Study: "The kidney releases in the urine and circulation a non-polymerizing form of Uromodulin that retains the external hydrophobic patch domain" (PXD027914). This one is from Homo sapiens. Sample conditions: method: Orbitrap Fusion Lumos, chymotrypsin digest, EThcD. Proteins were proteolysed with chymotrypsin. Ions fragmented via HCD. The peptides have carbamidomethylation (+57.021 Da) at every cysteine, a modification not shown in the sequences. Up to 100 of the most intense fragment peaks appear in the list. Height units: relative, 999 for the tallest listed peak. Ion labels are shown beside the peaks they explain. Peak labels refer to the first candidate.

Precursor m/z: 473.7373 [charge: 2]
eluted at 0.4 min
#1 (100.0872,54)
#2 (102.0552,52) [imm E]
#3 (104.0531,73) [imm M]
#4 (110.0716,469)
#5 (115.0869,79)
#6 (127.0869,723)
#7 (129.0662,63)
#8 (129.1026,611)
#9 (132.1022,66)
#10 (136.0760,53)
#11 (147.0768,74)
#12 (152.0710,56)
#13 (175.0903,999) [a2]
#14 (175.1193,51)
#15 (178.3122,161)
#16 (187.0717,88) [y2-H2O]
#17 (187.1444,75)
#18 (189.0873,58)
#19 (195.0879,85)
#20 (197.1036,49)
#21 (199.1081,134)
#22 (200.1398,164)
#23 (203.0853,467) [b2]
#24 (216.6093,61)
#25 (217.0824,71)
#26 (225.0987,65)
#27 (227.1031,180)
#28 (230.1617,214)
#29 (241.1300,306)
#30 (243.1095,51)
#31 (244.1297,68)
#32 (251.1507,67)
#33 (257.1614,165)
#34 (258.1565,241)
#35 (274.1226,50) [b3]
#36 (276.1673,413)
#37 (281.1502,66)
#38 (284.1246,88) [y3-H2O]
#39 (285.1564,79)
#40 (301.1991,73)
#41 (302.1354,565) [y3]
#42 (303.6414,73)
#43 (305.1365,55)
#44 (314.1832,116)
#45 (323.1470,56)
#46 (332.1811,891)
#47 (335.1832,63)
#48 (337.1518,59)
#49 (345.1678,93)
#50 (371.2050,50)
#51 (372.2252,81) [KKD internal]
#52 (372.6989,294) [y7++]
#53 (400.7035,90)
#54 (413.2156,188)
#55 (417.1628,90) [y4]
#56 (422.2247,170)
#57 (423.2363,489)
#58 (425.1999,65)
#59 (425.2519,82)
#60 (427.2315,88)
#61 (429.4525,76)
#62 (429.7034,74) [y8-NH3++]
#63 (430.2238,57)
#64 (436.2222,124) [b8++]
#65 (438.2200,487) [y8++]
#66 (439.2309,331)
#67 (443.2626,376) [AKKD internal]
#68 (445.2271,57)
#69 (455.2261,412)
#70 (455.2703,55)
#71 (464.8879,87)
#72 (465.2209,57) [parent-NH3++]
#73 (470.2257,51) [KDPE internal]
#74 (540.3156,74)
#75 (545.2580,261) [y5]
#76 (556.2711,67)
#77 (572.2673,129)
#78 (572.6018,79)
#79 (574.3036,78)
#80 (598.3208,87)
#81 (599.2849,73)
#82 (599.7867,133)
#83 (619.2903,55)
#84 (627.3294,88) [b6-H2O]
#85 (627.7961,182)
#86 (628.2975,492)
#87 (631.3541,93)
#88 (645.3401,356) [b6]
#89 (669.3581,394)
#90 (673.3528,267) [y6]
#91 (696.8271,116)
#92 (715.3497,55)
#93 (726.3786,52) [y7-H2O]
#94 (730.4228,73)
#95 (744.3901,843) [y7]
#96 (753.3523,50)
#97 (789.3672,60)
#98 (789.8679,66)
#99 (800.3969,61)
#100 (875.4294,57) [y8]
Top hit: AMAKKDPEG (99%)
Modified residues: none | Elemental formula: C39H67N11O14S | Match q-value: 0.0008 | Neutral mass: 945.460 Da